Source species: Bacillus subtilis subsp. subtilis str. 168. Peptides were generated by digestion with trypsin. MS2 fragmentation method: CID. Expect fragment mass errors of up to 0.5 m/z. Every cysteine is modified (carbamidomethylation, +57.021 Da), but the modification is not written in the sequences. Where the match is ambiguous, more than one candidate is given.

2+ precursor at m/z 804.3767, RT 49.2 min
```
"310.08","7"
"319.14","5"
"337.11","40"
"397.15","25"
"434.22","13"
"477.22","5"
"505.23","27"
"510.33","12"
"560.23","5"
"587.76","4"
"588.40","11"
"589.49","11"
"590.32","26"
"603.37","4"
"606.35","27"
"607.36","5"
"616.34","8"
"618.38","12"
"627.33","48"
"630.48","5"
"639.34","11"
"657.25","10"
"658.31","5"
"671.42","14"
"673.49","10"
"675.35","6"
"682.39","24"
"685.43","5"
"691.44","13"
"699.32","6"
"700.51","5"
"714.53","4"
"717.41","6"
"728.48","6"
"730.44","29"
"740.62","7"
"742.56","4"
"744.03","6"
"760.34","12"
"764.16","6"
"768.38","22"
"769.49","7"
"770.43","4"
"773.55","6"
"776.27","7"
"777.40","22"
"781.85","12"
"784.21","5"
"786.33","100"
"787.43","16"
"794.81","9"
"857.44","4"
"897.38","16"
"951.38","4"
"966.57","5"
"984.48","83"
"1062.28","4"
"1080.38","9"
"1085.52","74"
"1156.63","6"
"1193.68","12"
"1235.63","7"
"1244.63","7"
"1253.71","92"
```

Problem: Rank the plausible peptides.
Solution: EPQPATSEEELSYK, probability 99%

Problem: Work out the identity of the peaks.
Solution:
1253.71: y11
984.48: y8
1085.52: y9
627.33: y11(2+)
337.11: b3-18
606.35: b6-18
505.23: b5-18
397.15: y3
682.39: y12-18(2+)
768.38: y6
897.38: y7
434.22: b4-18
691.44: y12(2+)
618.38: y11-18(2+)
510.33: y4
639.34: y5
1080.38: b10-18
310.08: y2
769.49: y6 13C
1235.63: y11-18
1156.63: y10
966.57: y8-18
951.38: b9-18

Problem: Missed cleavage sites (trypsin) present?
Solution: No, none.

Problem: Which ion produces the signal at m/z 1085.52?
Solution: The peak at m/z 1085.52 is y9: the last 9 residues (TSEEELSYK), charge 1+.